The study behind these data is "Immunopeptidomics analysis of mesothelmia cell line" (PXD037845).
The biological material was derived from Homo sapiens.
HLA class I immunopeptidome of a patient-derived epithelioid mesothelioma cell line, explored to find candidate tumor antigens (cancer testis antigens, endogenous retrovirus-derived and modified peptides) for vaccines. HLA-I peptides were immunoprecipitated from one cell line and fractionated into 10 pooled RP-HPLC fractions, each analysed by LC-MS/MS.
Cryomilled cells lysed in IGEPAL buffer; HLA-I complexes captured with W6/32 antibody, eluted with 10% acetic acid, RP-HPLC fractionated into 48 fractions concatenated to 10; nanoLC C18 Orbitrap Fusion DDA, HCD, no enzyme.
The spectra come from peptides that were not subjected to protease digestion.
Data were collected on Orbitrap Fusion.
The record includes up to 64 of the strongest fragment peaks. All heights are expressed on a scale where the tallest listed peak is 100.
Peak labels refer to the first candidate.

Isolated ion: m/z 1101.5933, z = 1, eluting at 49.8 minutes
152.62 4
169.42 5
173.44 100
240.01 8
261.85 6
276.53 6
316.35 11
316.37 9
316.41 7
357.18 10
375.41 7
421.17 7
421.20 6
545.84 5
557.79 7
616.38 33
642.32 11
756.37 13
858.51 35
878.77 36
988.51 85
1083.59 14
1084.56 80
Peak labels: y(5)+ at 616.38, y(7)+ +LE at 858.51, b(3)+ +NEL at 357.18, b(5)+ +ER at 642.32, b(6)+ +N at 756.37, p-NH3+ at 1084.56
Rank 1: NELERNITI
Confidence: near certain, 99%
Next best: n/a
Modifications: none | Formula: C46H80N14O17 | Calculated mass: 1100.5826 Da | Precursor mass error: +3.1 ppm | Intensity explained: 36% | Bonds covered: 5 of 8 | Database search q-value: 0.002